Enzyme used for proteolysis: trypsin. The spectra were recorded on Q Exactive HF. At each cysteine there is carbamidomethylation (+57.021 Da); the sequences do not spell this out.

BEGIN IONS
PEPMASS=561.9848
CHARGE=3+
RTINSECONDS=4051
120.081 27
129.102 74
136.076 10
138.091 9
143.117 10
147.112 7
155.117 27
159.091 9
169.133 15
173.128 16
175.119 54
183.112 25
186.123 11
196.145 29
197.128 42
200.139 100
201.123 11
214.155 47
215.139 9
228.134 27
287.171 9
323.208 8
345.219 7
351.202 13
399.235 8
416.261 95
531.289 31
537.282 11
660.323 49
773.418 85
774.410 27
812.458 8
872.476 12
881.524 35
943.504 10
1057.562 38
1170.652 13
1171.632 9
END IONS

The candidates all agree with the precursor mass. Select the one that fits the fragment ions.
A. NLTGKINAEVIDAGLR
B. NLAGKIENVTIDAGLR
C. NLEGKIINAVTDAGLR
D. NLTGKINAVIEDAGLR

D, i.e. NLTGKINAVIEDAGLR. Match counts for b and y ions: 10 for A, 5 for B, 5 for C and 12 for D.

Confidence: 0.99
Interpreted peaks:
- a2, 200.14
- y4, 416.26
- y7, 773.42
- y1, 175.12
- y6, 660.32
- internal LT-H2O, 197.13
- y10, 1057.56
- y5, 531.29
- b2, 228.13
- y11, 1170.65
- y8, 872.48
- internal GK, 186.12
- y9, 943.50
- internal TGK, 287.17
- internal LT, 215.14
- b8, 812.46
- y4-NH3, 399.24
- y3, 345.22